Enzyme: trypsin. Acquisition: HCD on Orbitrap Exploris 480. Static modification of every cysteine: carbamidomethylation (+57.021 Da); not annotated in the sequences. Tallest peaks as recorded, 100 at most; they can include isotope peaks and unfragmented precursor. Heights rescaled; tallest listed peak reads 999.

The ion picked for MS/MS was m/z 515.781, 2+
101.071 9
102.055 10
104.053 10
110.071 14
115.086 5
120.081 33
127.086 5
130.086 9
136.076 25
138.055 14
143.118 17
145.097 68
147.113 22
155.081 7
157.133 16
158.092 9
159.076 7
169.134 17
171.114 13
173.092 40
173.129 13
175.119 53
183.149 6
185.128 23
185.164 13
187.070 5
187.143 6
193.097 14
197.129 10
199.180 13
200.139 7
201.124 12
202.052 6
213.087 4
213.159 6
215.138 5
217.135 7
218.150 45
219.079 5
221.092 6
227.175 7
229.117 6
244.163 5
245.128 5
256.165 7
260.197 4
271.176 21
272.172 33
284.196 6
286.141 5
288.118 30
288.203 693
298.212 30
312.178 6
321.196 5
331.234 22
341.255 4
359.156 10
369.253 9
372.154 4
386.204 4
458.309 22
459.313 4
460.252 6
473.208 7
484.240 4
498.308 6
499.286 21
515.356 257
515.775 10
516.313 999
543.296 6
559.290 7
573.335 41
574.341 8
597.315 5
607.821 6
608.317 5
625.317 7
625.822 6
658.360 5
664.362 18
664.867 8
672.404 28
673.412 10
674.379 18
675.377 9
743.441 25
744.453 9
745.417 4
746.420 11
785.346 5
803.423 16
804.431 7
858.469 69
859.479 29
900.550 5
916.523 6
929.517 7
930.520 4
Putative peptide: TADAVN(deam)GLLR
Confidence: confident
Not ruled out: n/a
Molecular formula: C43H75N13O16; Matched intensity: 38%; Bond coverage: 7 of 9; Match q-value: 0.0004; Precursor neutral mass: 1029.547 Da
Fragment annotation: internal-AV-CO at 143.118; a2 at 145.097; b2-H2O at 155.081; y1-NH3 at 158.092; internal-AD-CO at 159.076; internal-AV at 171.114; b2 at 173.092; y1 at 175.119; internal-AD at 187.070; internal-LL-CO at 199.180; internal-LL at 227.175; y2-NH3 at 271.176; internal-GLL at 284.196; internal-DAV at 286.141; b3 at 288.118; y2 at 288.203; b4 at 359.156; y4 at 458.309; y4 iso1 at 459.313; y5 at 573.335; y5 iso1 at 574.341; y6 at 672.404; y6 iso1 at 673.412; y7 at 743.441; y8 at 858.469; y8 iso1 at 859.479